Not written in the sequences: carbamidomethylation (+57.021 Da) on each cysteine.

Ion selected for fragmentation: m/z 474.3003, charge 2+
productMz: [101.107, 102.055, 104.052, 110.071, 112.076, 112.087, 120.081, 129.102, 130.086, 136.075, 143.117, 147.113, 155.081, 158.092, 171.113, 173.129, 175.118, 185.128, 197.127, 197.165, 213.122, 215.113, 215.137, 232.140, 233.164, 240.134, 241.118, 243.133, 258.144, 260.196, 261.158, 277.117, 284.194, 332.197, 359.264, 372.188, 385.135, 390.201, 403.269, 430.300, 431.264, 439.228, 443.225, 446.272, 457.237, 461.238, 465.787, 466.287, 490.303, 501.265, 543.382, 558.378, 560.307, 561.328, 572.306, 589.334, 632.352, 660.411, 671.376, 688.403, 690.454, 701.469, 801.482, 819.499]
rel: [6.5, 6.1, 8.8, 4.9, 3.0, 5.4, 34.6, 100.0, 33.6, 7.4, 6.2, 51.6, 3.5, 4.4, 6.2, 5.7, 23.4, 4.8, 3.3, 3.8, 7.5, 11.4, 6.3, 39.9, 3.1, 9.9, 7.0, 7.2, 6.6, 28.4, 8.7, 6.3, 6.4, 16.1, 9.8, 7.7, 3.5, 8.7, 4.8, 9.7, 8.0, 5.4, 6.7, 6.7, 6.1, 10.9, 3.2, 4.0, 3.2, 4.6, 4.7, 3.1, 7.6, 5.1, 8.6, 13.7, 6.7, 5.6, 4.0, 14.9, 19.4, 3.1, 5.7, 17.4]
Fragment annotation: {"y1": 147.113, "y2": 260.196, "y3": 359.264, "y4": 430.300, "y5": 543.382, "y6": 690.454, "y7": 819.499, "b2": 258.144, "b5": 589.334, "b6": 688.403, "b7": 801.482, "y1-H2O": 129.102, "y1-NH3": 130.086, "b2-H2O": 240.134, "b2-NH3": 241.118, "b4-NH3": 501.265, "b5-NH3": 572.306, "b6-NH3": 671.376, "a1": 101.107, "a6": 660.411, "precursor-NH3++": 465.787, "int AV-CO": 143.117, "int AV": 171.113, "int LA": 185.128, "int FL-CO": 233.164, "int FL": 261.158, "int EF": 277.117, "int LAV": 284.194, "int FLA": 332.197, "int EFL-H2O": 372.188, "int EFL": 390.201, "int FLAV": 431.264, "int EFLA": 461.238, "imm(E)": 102.055, "imm(F)": 120.081}
What it could be:
#1 KEFLAVLK: 99%
Modified residues: none; Formula: C46H78N10O11; Calculated mass: 946.5852 Da; Share of listed intensity explained: 70%; Protein match: Extra-cytoplasmic Solute Receptor protein (bug, Q1LR19); Taxon: Cupriavidus metallidurans; Residues whose order the peaks leave open: none

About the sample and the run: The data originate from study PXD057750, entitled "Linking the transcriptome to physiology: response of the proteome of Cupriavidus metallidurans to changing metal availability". The sample was obtained from Cupriavidus metallidurans CH34. Sample details: medium: Tris-buffered mineral salt medium with sodium gluconate. Digest: trypsin. MS2 spectra: HCD, acquired on Orbitrap Exploris 480.